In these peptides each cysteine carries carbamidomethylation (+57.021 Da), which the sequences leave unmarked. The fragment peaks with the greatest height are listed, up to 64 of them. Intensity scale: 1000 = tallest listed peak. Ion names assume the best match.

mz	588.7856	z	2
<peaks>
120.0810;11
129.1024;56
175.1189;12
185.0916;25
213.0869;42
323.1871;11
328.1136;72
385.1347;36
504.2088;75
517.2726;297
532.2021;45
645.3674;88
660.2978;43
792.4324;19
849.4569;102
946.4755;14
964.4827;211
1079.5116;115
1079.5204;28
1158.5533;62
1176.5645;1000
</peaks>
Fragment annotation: {"1176.5645": "prec", "517.2726": "y5", "964.4827": "y9", "1079.5116": "y10", "849.4569": "y8", "645.3674": "y6", "504.2088": "a5", "328.1136": "b3", "532.2021": "b5", "660.2978": "b6", "213.0869": "b2", "385.1347": "b4", "185.0916": "a2", "792.4324": "y7", "946.4755": "y9-18", "175.1189": "y1", "323.1871": "y6^2", "120.0810": "immonium F"}
Peptide call: PDDGFKPTSGR
Conf.: 99%
Also possible: none in contention
PTMs: none | Molecular formula: C50H77N15O18 | Precursor error: -0.4 ppm | Bond coverage: 7 of 10 | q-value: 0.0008 | Order not shown by the fragments: P7-G10

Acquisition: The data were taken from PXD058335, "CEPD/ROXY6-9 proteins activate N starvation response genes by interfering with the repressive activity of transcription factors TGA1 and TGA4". In terms of species, the sample is from Arabidopsis thaliana. Recorded for this sample: strain: Col-0; material: root; treatment: biotin 150 µM, 1 h; extract: streptavidin pull-down of biotinylated proteins. The proteins underwent trypsin digestion. The spectra were recorded on Q Exactive HF. Multiply charged fragments may be listed at their singly charged m/z, since the data were charge-deconvoluted.